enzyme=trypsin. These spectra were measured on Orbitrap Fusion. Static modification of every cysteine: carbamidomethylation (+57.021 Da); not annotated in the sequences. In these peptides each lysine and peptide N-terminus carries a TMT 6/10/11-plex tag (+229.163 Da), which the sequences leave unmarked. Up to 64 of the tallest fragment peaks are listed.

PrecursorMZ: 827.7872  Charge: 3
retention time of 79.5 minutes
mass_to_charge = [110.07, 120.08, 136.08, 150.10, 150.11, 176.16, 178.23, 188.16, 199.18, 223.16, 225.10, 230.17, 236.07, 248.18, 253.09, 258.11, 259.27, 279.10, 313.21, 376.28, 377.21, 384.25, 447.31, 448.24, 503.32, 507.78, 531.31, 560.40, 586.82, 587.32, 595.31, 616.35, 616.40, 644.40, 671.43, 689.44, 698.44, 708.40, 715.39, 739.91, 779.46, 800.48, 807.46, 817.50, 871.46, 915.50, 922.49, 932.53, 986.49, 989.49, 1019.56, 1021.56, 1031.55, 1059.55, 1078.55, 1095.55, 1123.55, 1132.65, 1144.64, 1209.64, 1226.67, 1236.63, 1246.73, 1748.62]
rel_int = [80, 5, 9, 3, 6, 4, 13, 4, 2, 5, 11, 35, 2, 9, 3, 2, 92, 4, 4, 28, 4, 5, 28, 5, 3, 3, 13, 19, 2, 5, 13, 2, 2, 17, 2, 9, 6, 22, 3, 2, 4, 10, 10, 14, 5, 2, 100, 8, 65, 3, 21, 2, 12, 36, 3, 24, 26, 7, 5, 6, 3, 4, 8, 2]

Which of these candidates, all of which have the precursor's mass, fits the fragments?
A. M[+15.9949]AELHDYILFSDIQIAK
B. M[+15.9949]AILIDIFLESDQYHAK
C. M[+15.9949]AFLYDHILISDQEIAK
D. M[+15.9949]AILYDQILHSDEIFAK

Best fit: C

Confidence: 99%
Assignments:
immonium H	110.07
immonium F	120.08
immonium Y	136.08
int. DH-CO	225.10
tag ion	230.17
int. DH	253.09
int. QE	258.11
int. YD	279.10
y1	376.28
b1	377.21
b2-CH4SO	384.25
y2	447.31
b2	448.24
b3-CH4SO	531.31
y3	560.40
b3	595.31
b4-CH4SO	644.40
y4-H2O	671.43
y4	689.44
b4	708.40
y5-NH3	800.48
b5-CH4SO	807.46
y5	817.50
b5	871.46
y6-NH3	915.50
b6-CH4SO	922.49
y6	932.53
b6	986.49
y7	1019.56
b7-CH4SO	1059.55
a7	1095.55
b7	1123.55
y8	1132.65
b8	1236.63